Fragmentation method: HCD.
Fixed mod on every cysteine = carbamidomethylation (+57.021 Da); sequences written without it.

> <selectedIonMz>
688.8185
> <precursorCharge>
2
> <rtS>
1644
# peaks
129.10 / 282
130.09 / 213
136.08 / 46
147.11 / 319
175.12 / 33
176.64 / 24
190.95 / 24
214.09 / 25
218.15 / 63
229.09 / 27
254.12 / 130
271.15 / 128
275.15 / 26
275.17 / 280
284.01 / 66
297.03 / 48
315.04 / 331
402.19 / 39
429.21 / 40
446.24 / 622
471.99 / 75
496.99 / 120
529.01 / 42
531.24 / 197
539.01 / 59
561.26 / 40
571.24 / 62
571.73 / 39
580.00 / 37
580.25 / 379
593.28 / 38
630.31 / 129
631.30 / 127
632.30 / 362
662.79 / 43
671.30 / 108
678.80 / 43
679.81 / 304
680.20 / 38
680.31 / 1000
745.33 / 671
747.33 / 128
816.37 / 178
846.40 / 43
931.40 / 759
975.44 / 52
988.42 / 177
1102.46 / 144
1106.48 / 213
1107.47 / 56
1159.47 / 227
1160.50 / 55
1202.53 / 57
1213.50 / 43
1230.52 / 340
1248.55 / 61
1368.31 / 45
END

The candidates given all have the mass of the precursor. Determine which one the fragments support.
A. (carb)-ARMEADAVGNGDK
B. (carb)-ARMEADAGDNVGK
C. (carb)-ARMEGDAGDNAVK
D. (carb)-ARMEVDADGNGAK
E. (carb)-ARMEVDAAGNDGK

D. b and y ions with a match: 8 for A, 8 for B, 8 for C, 21 for D and 14 for E.

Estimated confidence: high
Labelled peaks: y1 +K 147.11 | y2 +A 218.15 | y3 +G 275.17 | y5 +GN 446.24 | y6 +D 561.26 | y7 +A 632.30 | y8 +D 747.33 | y9 +V 846.40 | y10 +E 975.44 | y11 +M 1106.48 | b2 +(carb)-AR 271.15 | b3 +M 402.19 | b4 +E 531.24 | b5 +V 630.31 | b6 +D 745.33 | b7 +A 816.37 | b8 +D 931.40 | b9 +G 988.42 | b10 +N 1102.46 | b11^2+ +G 580.25 | b12 +A 1230.52 | y1-H2O 129.10 | y1-NH3 130.09 | y5-NH3 429.21 | b2-NH3 254.12 | b11-H2O^2+ 571.24 | b11-NH3^2+ 571.73 | b12-NH3 1213.50 | a12 1202.53 | precursor-H2O^2+ 679.81 | precursor-NH3^2+ 680.31